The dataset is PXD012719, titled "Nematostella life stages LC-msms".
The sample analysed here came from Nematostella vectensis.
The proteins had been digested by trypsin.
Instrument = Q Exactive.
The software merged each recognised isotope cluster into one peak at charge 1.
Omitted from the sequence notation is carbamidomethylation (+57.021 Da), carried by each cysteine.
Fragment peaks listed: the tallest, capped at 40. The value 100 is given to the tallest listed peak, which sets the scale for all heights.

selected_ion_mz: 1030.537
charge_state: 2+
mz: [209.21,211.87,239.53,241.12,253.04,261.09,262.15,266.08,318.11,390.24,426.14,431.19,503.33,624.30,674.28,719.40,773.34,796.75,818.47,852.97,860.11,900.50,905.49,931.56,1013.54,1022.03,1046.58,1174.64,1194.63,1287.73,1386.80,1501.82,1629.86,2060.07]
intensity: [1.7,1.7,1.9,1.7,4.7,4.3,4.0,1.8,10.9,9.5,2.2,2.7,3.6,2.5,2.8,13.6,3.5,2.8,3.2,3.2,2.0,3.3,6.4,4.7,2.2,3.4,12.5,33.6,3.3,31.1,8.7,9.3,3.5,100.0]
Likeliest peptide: MEGLQDVIQDIVSEIKSR
P(correct): 99%
Mods: none | Calculated mass: 2059.0620 Da | Bonds covered: 14 of 17 | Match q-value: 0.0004 | From protein: Vitellogenin (NEMVEDRAFT_v1g205229, A7S177) | Position in protein: 768-785 | Species: Nematostella vectensis | Order not shown by the fragments: M1-E2, S13-E14, S17-R18
Fragment assignments:
  262.15 y2
  390.24 y3
  503.33 y4
  719.40 y6
  818.47 y7
  931.56 y8
  1046.58 y9
  1174.64 y10
  1287.73 y11
  1386.80 y12
  1501.82 y13
  1629.86 y14
  900.50 y16²⁺
  261.09 b2
  318.11 b3
  431.19 b4
  674.28 b6
  773.34 b7
  1022.03 parent-NH3²⁺
  2060.07 parent